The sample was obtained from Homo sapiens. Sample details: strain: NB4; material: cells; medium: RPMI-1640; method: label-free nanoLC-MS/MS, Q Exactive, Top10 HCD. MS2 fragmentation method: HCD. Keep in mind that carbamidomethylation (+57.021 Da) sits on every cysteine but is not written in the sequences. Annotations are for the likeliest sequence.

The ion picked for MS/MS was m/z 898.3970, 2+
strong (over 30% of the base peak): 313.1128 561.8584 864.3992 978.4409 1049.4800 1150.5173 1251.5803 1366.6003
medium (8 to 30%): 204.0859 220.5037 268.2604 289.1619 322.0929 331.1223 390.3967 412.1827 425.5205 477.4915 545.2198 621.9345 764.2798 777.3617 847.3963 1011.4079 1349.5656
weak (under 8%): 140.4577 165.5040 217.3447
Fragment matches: 289.1619 y2 +NR; 777.3617 y6; 864.3992 y7 +S; 978.4409 y8 +N; 1049.4800 y9 +A; 1150.5173 y10 +T; 1251.5803 y11 +T; 1366.6003 y12 +D; 331.1223 b3 +ESN; 545.2198 b5 +VD; 1349.5656 y12-NH3; 313.1128 b3-H2O; 412.1827 b4-H2O
Rank 1: ESNVDTTANSSCQINR [99%]
Chemical formula: C68H114N24O31S
Calculated mass: 1794.7803 Da
Precursor error: -0.4 ppm
Matched intensity: 69%
Bonds covered: 9 of 15
Organism: Homo sapiens
Precursor neutral mass: 1794.779 Da
Residues whose order the peaks leave open: E1-N3, S11-I14, N15-R16